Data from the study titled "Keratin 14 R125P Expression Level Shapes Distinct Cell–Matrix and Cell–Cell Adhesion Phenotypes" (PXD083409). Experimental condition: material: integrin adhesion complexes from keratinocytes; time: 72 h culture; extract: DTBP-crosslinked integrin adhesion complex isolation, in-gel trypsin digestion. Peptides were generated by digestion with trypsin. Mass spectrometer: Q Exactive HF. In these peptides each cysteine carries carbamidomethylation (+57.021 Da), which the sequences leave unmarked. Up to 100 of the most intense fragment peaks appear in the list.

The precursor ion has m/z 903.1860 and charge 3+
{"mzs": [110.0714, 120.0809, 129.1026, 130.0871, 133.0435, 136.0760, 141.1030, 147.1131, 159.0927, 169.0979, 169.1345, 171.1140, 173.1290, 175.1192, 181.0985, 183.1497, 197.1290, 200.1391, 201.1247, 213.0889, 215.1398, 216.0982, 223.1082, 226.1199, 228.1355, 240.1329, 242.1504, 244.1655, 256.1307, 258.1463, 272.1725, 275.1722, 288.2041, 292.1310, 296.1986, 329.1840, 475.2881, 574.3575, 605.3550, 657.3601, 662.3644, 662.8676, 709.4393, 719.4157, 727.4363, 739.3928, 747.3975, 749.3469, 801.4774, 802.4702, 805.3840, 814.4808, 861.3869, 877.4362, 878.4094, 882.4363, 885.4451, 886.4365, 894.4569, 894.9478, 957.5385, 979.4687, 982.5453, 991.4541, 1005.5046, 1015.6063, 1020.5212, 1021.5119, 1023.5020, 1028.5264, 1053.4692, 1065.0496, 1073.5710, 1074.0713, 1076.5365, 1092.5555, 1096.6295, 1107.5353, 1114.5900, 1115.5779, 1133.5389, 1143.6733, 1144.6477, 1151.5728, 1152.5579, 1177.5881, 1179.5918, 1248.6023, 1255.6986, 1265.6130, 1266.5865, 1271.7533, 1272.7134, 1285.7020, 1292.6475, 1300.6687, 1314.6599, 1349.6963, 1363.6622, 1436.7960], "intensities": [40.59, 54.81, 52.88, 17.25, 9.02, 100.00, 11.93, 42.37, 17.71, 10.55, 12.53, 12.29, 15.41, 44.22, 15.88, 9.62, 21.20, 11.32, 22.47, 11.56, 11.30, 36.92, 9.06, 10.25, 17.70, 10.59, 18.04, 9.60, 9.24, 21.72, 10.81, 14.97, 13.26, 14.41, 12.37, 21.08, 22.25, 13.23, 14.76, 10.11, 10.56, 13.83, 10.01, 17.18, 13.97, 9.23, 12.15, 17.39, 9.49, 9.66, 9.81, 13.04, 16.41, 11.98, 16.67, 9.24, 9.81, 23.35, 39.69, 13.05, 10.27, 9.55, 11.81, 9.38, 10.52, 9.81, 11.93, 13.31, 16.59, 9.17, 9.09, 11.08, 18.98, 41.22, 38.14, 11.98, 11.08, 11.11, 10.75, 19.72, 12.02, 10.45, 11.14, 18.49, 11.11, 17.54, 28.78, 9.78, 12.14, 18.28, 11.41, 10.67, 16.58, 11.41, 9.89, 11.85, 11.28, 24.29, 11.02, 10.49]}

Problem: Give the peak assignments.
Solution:
y1 147.1131
y2 275.1722
y4 475.2881
y5 574.3575
y7 801.4774
y9 1015.6063
y10 1143.6733
y11 1271.7533
b6 727.4363
b7 814.4808
b9 982.5453
b11^2 605.3550
b12^2 662.3644
b13 1436.7960
y1-18 129.1026
y1-17 130.0871
y2-17 258.1463
b23-17^2 1272.7134
b12^2 13C 662.8676

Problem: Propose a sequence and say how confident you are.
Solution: KLKQ(deam)EVSPALNNLQQTLNIVTVQK
Assignment confidence: 90%
Competing matches: none

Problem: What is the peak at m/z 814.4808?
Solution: m/z 814.4808 is labelled b7, which refers to the first 7 residues (KLKQEVS), charge 1+.